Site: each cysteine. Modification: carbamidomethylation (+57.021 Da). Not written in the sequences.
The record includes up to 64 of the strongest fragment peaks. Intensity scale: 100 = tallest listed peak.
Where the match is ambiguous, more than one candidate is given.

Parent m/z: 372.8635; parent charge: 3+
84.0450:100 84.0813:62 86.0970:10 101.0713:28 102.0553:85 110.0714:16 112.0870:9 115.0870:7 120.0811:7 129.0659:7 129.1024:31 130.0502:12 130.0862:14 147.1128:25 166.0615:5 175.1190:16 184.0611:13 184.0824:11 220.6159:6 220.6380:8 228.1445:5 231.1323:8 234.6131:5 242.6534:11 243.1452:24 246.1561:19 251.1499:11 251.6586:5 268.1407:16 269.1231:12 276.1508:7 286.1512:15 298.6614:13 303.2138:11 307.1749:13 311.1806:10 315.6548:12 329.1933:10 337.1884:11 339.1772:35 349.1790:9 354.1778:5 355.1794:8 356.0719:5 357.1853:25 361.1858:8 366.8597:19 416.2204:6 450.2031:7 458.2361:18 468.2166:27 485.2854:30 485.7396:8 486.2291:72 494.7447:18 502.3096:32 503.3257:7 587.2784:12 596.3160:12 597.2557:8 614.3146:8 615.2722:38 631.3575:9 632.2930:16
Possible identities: {"ERAEEQARK": 0.99}
Theoretical neutral mass: 1115.5683 Da
Explained intensity: 72%
Observed mass: 1115.569 Da
Fragment assignments: 84.0450 [imm E-H2O], 102.0553 [a1+], 486.2291 [b4+], 84.0813 [imm K-NH3], 615.2722 [b5+], 339.1772 [b3-H2O+], 502.3096 [y4+], 129.1024 [y1-H2O+], 485.2854 [y4-NH3+], 101.0713 [imm Q], 468.2166 [b4-H2O+], 357.1853 [b3+], 147.1128 [y1+], 243.1452 [y4-NH3++], 366.8597 [precursor-H2O+++], 458.2361 [a4+], 268.1407 [b2-H2O+], 286.1512 [b2+], 130.0862 [y1-NH3+], 307.1749 [y5-H2O++], 587.2784 [a5+], 269.1231 [b2-NH3+], 303.2138 [y2+], 329.1933 [a3+], 112.0870 [imm R-NH3], 631.3575 [y5+], 485.7396 [b8++], 597.2557 [b5-H2O+], 416.2204 [y7++], 228.1445 [int RA], 251.6586 [y4++], 234.6131 [b4-H2O++]

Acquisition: Organism(s): Homo sapiens. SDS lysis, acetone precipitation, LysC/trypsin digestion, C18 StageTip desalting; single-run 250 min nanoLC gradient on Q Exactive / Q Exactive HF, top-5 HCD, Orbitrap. The protease used was trypsin. The experiment used HCD for fragmentation.